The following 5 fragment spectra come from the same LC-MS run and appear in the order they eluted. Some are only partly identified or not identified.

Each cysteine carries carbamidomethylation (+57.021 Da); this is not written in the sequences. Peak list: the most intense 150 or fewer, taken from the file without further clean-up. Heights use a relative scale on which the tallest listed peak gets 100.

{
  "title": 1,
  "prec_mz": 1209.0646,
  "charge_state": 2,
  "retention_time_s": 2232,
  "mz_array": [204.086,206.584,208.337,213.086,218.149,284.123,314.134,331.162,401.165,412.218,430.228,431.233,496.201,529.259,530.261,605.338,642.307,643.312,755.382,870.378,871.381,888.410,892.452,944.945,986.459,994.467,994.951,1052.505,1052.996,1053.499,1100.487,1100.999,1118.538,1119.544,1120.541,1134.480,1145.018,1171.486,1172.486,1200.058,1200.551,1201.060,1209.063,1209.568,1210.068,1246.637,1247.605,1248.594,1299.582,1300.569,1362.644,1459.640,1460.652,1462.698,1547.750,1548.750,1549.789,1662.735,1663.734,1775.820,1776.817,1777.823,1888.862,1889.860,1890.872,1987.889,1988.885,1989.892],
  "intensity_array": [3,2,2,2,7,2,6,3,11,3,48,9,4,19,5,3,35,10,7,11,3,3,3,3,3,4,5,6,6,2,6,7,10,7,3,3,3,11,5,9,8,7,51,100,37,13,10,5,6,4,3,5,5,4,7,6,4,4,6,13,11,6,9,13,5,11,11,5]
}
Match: PTDSKPEDWDKPEHIPDPDAK
Confidence in the match: secure, 99%
Lower-ranked matches: none close
PTMs: none | Elemental formula: C106H157N27O38 | Theoretical neutral mass: 2416.1183 Da | Share of listed intensity explained: 87% | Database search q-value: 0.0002 | Protein: Calreticulin (CALR, P27797) | Residues whose order the peaks leave open: P1-D3, P6-D8, W9-D10, P12-E13, P16-D17, P18-D19, A20-K21
Ion assignments: 213.086 -> internal-PD | 218.149 -> y(2)+ | 284.123 -> internal-PDA | 314.134 -> b(3)+ | 331.162 -> internal-DSK | 401.165 -> b(4)+ | 412.218 -> y(4)-H2O+ | 430.228 -> y(4)+ | 431.233 -> y(4)+ M+1 | 496.201 -> internal-PDPDA | 529.259 -> b(5)+ | 530.261 -> b(5)+ M+1 | 642.307 -> y(6)+ | 643.312 -> y(6)+ M+1 | 755.382 -> y(7)+ | 870.378 -> b(8)+ | 871.381 -> b(8)+ M+1 | 888.410 -> b(15)++ | 892.452 -> y(8)+ | 944.945 -> y(16)++ | 1052.505 -> y(18)++ | 1100.487 -> b(19)++ | 1118.538 -> y(10)+ | 1119.544 -> y(10)+ M+1 | 1120.541 -> y(10)+ M+2 | 1171.486 -> b(10)+ | 1172.486 -> b(10)+ M+1 | 1200.058 -> prec-H2O++ | 1200.551 -> prec-H2O++ M+1 | 1201.060 -> prec-H2O++ M+2 | 1209.063 -> prec++ | 1209.568 -> prec++ M+1 | 1210.068 -> prec++ M+2 | 1246.637 -> y(11)+ | 1299.582 -> b(11)+ | 1547.750 -> y(13)+ | 1548.750 -> y(13)+ M+1 | 1662.735 -> b(14)+ | 1663.734 -> b(14)+ M+1 | 1775.820 -> b(15)+ | 1776.817 -> b(15)+ M+1 | 1777.823 -> b(15)+ M+2 | 1888.862 -> y(16)+ | 1889.860 -> y(16)+ M+1 | 1890.872 -> y(16)+ M+2 | 1987.889 -> b(17)+ | 1988.885 -> b(17)+ M+1 | 1989.892 -> b(17)+ M+2

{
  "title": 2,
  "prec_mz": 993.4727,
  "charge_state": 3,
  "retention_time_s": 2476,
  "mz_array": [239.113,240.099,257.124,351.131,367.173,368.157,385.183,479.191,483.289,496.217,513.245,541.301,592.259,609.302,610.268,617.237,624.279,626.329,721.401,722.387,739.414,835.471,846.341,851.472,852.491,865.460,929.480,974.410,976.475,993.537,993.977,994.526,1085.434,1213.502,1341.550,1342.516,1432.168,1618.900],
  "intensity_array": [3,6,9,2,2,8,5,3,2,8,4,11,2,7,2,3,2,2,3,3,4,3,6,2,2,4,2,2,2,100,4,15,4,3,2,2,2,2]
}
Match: QQQQLLIQQQQQQQQQQTQQN(deam)HMS
Confidence in the match: favoured, 75%
Lower-ranked matches: QQQQLLIQQQQQQQQQQTQQ(deam)NHMS (outside chance, 15%)
Protein: Protein lin-7 homolog A (LIN7A, O14910)
Ion assignments under the best match: 239.113 -> b(2)-H2O+ | 240.099 -> b(2)-NH3+ | 257.124 -> b(2)+ | 367.173 -> b(3)-H2O+ | 368.157 -> b(3)-NH3+ | 385.183 -> b(3)+ | 479.191 -> y(8)-NH3++ | 496.217 -> b(4)-NH3+ | 513.245 -> b(4)+ | 609.302 -> b(5)-NH3+ | 617.237 -> y(5)+ | 626.329 -> b(5)+ | 721.401 -> b(6)-H2O+ | 722.387 -> b(6)-NH3+ | 739.414 -> b(6)+ | 835.471 -> b(7)-NH3+ | 846.341 -> y(7)+ | 852.491 -> b(7)+ | 974.410 -> y(8)+ | 1085.434 -> y(9)-NH3+ | 1213.502 -> y(10)-NH3+ | 1341.550 -> y(11)-NH3+

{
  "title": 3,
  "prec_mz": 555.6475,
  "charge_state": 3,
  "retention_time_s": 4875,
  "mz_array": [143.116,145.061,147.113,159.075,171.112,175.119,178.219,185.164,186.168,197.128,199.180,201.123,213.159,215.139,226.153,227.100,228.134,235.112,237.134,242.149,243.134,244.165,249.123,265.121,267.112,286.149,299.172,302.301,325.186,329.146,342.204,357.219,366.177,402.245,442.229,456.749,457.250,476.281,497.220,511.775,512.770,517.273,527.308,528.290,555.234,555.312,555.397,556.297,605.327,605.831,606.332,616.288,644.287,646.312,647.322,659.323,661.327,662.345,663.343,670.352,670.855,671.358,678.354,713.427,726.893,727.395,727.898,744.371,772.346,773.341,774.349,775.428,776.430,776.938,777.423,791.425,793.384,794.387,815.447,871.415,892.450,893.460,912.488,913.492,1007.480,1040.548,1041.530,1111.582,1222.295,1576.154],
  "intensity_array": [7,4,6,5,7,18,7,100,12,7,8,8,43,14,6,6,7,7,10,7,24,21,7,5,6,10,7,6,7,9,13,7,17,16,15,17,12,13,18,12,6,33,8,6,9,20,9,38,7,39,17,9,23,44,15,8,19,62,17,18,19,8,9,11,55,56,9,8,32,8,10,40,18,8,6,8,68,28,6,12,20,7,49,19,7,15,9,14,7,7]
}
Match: unknown

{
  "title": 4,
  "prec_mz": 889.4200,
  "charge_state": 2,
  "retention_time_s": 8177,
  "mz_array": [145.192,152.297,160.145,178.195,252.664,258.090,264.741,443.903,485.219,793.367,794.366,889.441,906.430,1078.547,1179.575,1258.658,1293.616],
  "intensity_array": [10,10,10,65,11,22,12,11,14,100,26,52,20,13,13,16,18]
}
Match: PCVQGGTTAIPGAFGCGK
Confidence in the match: probable, 90%
Lower-ranked matches: none close
PTMs: only the fixed ones | Elemental formula: C75H120N22O24S2 | Theoretical neutral mass: 1776.8287 Da | Share of listed intensity explained: 49% | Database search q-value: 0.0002 | Protein: V-type proton ATPase catalytic subunit A (ATP6V1A, P38606) | Residues whose order the peaks leave open: P1-C2, V3-Q4, T8-I10, P11-K18
Ion assignments: 258.090 -> b(2)+ | 485.219 -> b(4)+ | 793.367 -> y(8)+ | 794.366 -> y(8)+ M+1 | 1078.547 -> y(11)+ | 1179.575 -> y(12)+ | 1293.616 -> y(14)+

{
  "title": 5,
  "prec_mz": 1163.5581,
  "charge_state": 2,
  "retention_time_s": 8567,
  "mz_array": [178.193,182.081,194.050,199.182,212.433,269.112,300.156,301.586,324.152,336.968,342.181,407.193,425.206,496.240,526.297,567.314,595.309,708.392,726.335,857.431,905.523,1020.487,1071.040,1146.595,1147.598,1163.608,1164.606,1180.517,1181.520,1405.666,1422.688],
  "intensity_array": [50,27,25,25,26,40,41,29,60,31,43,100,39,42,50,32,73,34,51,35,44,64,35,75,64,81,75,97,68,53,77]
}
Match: EGILSDEIYCPPETAVLLGSY
Confidence in the match: probable, 90%
Lower-ranked matches: none close
PTMs: only the fixed ones | Elemental formula: C104H160N22O36S | Theoretical neutral mass: 2325.1086 Da | Share of listed intensity explained: 45% | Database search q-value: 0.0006 | Protein: Ezrin (EZR, P15311) | Residues whose order the peaks leave open: E1-I3, L4-I8, P11-G19
Ion assignments: 182.081 -> y(1)+ | 269.112 -> y(2)+ | 300.156 -> b(3)+ | 425.206 -> internal-PPET | 496.240 -> internal-PPETA | 595.309 -> internal-PPETAV | 726.335 -> b(7)-H2O+ | 857.431 -> b(8)+ | 1020.487 -> b(9)+ | 1146.595 -> y(11)+ | 1147.598 -> y(11)+ M+1 | 1180.517 -> b(10)+ | 1181.520 -> b(10)+ M+1

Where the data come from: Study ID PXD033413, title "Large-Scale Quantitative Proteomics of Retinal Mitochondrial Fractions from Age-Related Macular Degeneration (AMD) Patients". Sampled organism(s): Homo sapiens. Sample details: material: retinal pigment epithelium, organelle-enriched fraction; clinical group: no AMD (Minnesota Grading System stage 1). Digestion of the proteins employed trypsin. The measurements were made on Orbitrap Fusion Lumos.